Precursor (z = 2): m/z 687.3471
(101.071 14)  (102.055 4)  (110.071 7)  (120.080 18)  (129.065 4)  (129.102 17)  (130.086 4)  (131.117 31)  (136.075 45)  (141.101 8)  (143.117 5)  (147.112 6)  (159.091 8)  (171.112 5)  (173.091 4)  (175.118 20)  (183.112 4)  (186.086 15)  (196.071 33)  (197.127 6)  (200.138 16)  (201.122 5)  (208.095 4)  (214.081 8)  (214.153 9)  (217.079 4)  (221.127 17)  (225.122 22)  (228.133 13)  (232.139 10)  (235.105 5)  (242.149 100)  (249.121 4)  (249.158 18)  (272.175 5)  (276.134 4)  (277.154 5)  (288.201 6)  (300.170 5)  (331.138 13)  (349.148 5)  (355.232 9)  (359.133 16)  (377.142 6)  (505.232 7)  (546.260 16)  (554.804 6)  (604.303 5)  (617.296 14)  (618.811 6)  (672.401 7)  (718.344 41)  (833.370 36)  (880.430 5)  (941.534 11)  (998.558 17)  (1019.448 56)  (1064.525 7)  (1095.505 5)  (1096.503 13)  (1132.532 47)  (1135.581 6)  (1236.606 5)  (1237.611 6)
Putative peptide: LQIWDTAGQE[+57.0215]R [0.65]; or LQLWDTAGQE[+57.0215]R [0.10]
The I/L forms fit the peaks equally well.
Fragment assignments, taking the likeliest candidate:
(101.071 14)(imm. Q)  (102.055 4)(?)  (110.071 7)(?)  (120.080 18)(?)  (129.065 4)(int. AG)  (129.102 17)(?)  (130.086 4)(?)  (131.117 31)(?)  (136.075 45)(?)  (141.101 8)(?)  (143.117 5)(?)  (147.112 6)(?)  (159.091 8)(imm. W)  (171.112 5)(?)  (173.091 4)(int. TA)  (175.118 20)(y1)  (183.112 4)(?)  (186.086 15)(int. GQ)  (196.071 33)(?)  (197.127 6)(?)  (200.138 16)(?)  (201.122 5)(?)  (208.095 4)(?)  (214.081 8)(?)  (214.153 9)(a2)  (217.079 4)(int. DT)  (221.127 17)(?)  (225.122 22)(b2-NH3)  (228.133 13)(?)  (232.139 10)(?)  (235.105 5)(?)  (242.149 100)(b2)  (249.121 4)(?)  (249.158 18)(?)  (272.175 5)(int. IW-CO)  (276.134 4)(?)  (277.154 5)(?)  (288.201 6)(?)  (300.170 5)(int. IW)  (331.138 13)(?)  (349.148 5)(?)  (355.232 9)(b3)  (359.133 16)(?)  (377.142 6)(?)  (505.232 7)(?)  (546.260 16)(y4)  (554.804 6)(?)  (604.303 5)(?)  (617.296 14)(y5)  (618.811 6)(?)  (672.401 7)(?)  (718.344 41)(y6)  (833.370 36)(y7)  (880.430 5)(?)  (941.534 11)(?)  (998.558 17)(?)  (1019.448 56)(y8)  (1064.525 7)(?)  (1095.505 5)(?)  (1096.503 13)(?)  (1132.532 47)(y9)  (1135.581 6)(?)  (1236.606 5)(?)  (1237.611 6)(?)

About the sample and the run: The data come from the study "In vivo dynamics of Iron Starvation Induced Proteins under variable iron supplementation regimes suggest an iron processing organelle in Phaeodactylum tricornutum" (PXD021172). Sample from Phaeodactylum tricornutum. The sample: material: cells. Digestion was done with trypsin. MS/MS acquired on Q Exactive Plus.